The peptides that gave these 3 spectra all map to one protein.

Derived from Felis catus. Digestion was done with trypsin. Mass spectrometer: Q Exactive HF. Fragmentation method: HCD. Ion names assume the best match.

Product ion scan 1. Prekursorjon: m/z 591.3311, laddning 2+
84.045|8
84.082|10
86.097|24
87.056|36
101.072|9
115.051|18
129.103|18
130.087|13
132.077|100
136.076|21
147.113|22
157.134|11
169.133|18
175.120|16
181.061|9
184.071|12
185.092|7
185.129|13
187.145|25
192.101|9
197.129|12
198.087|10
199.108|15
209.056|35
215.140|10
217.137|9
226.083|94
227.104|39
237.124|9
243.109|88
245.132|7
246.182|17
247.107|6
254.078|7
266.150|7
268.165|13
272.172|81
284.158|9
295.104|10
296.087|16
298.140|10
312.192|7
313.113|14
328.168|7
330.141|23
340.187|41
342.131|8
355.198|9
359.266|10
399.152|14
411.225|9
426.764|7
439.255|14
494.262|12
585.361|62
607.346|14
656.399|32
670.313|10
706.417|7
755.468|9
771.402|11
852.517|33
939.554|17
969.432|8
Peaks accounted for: 147.11 -> y_1 +K | 246.18 -> y_2 +V | 359.27 -> y_3 +I | 585.36 -> y_5 +PE | 656.40 -> y_6 +A | 755.47 -> y_7 +V | 852.52 -> y_8 +P | 426.76 -> y_8(2+) | 939.55 -> y_9 +S | 243.11 -> b_2 +NQ | 330.14 -> b_3 +S | 129.10 -> y_1-H2O | 130.09 -> y_1-NH3 | 226.08 -> b_2-NH3 | 313.11 -> b_3-NH3 | 87.06 -> a_1 | 268.17 -> internal PVA | 298.14 -> internal APE | 340.19 -> internal PEI | 355.20 -> internal SPVA | 411.23 -> internal APEI | 439.26 -> internal PEIV | 494.26 -> internal PVAPE | 607.35 -> internal PVAPEI | 84.05 -> E-H2O immonium | 84.08 -> K-NH3 immonium | 86.10 -> L/I immonium | 101.07 -> Q immonium
Candidates, best first:
1. NQSPVAPEIVK (prob. 0.99)

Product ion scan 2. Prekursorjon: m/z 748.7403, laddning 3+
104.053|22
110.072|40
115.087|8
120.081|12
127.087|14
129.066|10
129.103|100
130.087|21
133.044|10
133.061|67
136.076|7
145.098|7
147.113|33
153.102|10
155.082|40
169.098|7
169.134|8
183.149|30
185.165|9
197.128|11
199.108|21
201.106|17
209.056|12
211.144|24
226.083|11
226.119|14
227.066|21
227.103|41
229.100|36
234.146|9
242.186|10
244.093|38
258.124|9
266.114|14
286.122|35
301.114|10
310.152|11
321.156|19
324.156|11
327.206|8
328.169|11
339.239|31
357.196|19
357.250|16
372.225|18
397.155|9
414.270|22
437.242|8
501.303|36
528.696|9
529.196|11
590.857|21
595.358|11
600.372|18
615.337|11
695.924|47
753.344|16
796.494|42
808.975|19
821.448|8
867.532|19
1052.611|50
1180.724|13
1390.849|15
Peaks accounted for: 147.11 -> y_1 +K | 357.25 -> y_3 +PL | 414.27 -> y_4 +G | 501.30 -> y_5 +S | 600.37 -> y_6 +V | 796.49 -> y_8 +PV | 867.53 -> y_9 +A | 1052.61 -> y_11 +GQ | 590.86 -> y_12(2+) +K | 1390.85 -> y_14 +PL | 695.92 -> y_14(2+) | 808.98 -> y_16(2+) +PE | 244.09 -> b_2 +DQ | 301.11 -> b_3 +G | 129.10 -> y_1-H2O | 130.09 -> y_1-NH3 | 242.19 -> y_2-H2O | 339.24 -> y_3-H2O | 226.08 -> b_2-H2O | 227.07 -> b_2-NH3 | 286.12 -> internal GPM | 324.16 -> internal PEP | 328.17 -> internal PMV | 437.24 -> internal PEPL | 595.36 -> internal PLKGQA | 104.05 -> M immonium
Candidates, best first:
1. DQGPMVPEPLKGQAPVVSGPLK (prob. 0.99)

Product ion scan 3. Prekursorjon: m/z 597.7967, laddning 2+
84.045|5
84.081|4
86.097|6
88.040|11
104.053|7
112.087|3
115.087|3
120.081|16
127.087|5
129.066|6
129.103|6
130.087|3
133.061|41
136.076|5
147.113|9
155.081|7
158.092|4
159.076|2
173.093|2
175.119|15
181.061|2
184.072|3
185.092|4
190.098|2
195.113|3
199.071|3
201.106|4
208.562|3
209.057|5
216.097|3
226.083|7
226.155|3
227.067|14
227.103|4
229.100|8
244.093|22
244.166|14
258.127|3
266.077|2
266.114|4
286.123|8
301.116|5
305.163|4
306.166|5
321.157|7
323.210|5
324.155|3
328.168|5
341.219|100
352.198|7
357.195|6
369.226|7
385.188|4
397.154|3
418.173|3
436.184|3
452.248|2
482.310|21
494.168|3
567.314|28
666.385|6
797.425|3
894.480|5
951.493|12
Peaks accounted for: 147.11 -> y_1 +K | 244.17 -> y_2 +P | 341.22 -> y_3 +P | 567.31 -> y_5 +PE | 666.39 -> y_6 +V | 797.43 -> y_7 +M | 894.48 -> y_8 +P | 951.49 -> y_9 +G | 244.09 -> b_2 +DQ | 301.12 -> b_3 +G | 129.10 -> y_1-H2O | 130.09 -> y_1-NH3 | 226.16 -> y_2-H2O | 323.21 -> y_3-H2O | 452.25 -> y_4-H2O | 226.08 -> b_2-H2O | 227.07 -> b_2-NH3 | 88.04 -> a_1 | 216.10 -> a_2 | 127.09 -> internal GP-CO | 155.08 -> internal GP | 195.11 -> internal PP | 201.11 -> internal PM-CO | 227.10 -> internal PE | 229.10 -> internal PM | 286.12 -> internal GPM | 324.16 -> internal PEP | 328.17 -> internal PMV | 385.19 -> internal GPMV | 84.05 -> E-H2O immonium | 84.08 -> K-NH3 immonium | 104.05 -> M immonium
Candidates, best first:
1. DQGPMVPEPPK (prob. 0.99)

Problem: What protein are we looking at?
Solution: Microtubule associated protein 6 (MAP6, A0ABI7ZTN6).

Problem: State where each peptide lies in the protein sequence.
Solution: DQGPMVPEPLKGQAPVVSGPLK (486-507), NQSPVAPEIVK (552-562), DQGPMVPEPPK (683-693).

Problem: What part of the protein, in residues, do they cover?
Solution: 44/770 residues (6%).